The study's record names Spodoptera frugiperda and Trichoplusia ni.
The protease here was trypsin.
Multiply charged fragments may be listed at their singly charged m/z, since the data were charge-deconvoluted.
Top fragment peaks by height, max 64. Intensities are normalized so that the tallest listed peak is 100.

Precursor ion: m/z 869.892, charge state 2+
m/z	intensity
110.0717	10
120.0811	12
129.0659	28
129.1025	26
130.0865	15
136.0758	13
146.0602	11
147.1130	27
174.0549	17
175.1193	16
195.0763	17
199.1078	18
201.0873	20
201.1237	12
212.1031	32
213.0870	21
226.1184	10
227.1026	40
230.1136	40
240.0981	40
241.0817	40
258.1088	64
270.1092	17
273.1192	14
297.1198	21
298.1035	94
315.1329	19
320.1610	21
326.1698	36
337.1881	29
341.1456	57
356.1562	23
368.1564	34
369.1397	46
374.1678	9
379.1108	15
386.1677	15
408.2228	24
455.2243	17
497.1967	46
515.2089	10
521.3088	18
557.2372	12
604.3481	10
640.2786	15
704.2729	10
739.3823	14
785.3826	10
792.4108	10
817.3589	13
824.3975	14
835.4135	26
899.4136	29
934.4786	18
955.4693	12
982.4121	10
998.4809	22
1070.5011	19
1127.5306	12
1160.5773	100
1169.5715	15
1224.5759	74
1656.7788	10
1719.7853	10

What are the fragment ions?
y1 +K = 147.1130 | y2 +W(+3.99) = 337.1881 | y3 +A = 408.2228 | y4 +L = 521.3088 | y6 +AM(+15.99) = 739.3823 | y7 +C(+57.02) = 899.4136 | y8 +V = 998.4809 | y9 +E = 1127.5306 | y10 +P = 1224.5759 | b2 +QE = 258.1088 | b3 +G = 315.1329 | b4 +A = 386.1677 | b5 +E = 515.2089 | y1-H2O = 129.1025 | y1-NH3 = 130.0865 | y2-NH3 = 320.1610 | y5-CH4SO = 604.3481 | y7-CH4SO = 835.4135 | y8-CH4SO = 934.4786 | y10-CH4SO = 1160.5773 | b2-H2O = 240.0981 | b2-NH3 = 241.0817 | b3-H2O = 297.1198 | b3-NH3 = 298.1035 | b4-H2O = 368.1564 | b4-NH3 = 369.1397 | b5-H2O = 497.1967 | a2 = 230.1136 | GA internal = 129.0659 | EP-CO internal = 199.1078 | AE internal = 201.0873 | EP internal = 227.1026 | PEV internal = 326.1698 | C(+57.02)AM(+15.99) internal = 379.1108 | PEVC(+57.02)A internal = 557.2372 | PEVC(+57.02)AM(+15.99) internal = 704.2729

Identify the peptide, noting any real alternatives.
QEGAEPEVC(+57.02)AM(+15.99)LAW(+3.99)K
Probability correct: 90%
Other contenders: none

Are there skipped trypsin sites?
It has none.